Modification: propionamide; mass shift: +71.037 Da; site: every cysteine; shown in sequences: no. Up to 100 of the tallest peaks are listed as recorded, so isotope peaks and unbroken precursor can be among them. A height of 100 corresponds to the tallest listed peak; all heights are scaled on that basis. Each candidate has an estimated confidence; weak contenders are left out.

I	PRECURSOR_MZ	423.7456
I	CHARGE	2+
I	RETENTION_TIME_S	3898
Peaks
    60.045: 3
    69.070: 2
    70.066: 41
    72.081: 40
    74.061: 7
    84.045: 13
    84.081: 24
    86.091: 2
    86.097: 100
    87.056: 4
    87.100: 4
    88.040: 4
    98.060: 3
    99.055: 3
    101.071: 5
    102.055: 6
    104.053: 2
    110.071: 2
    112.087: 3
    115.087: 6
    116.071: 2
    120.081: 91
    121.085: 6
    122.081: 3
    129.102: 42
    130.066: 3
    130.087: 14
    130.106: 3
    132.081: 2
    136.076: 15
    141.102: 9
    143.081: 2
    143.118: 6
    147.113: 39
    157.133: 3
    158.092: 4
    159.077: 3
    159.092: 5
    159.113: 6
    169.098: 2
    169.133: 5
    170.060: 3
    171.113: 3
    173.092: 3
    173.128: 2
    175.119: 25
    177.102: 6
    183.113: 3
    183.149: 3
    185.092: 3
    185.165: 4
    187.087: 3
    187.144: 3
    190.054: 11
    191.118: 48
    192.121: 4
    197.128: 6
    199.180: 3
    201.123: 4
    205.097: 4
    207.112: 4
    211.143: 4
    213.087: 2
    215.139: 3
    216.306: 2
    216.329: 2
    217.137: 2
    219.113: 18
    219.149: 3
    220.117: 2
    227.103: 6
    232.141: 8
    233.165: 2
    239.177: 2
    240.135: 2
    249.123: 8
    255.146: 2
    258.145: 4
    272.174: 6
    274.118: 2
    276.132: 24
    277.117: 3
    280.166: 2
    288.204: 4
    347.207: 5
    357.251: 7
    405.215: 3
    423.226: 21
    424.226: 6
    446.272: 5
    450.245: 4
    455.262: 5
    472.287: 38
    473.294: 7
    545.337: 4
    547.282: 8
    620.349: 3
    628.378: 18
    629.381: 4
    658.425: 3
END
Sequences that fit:
1. AFGVPSIR (strong)
Modifications: none
Molecular formula: C39H63N11O10
Monoisotopic mass: 845.4759 Da
Intensity explained: 56%
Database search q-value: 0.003
Source protein: EFHB C-terminal EF-hand domain-containing protein (PANT1444_LOCUS5522, A0A7S0E8X7)
Neutral mass: 845.477 Da
Residues whose order the peaks leave open: A1-F2, P5-S6
Assignments:
86.097 → immonium L/I
120.081 → immonium F
191.118 → a2+
70.066 → immonium P
72.081 → immonium V
472.287 → y4+
175.119 → y1+
276.132 → b3+
628.378 → y6+
219.113 → b2+
473.294 → y4+ isotope
197.128 → internal VP
121.085 → immonium F isotope
177.102 → internal FG-CO
169.133 → internal VP-CO
455.262 → y4-NH3+
288.204 → y2+
87.100 → immonium L/I isotope
629.381 → y6+ isotope
201.123 → internal SI
205.097 → internal FG
192.121 → a2+ isotope
158.092 → y1-NH3+
185.092 → internal PS
60.045 → immonium S
183.113 → internal SI-H2O
112.087 → immonium R-NH3
220.117 → b2+ isotope
173.128 → internal SI-CO

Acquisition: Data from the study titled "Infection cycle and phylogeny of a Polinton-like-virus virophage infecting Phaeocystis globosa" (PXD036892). Proteins were subjected to digestion with trypsin. Spectra were acquired by HCD fragmentation.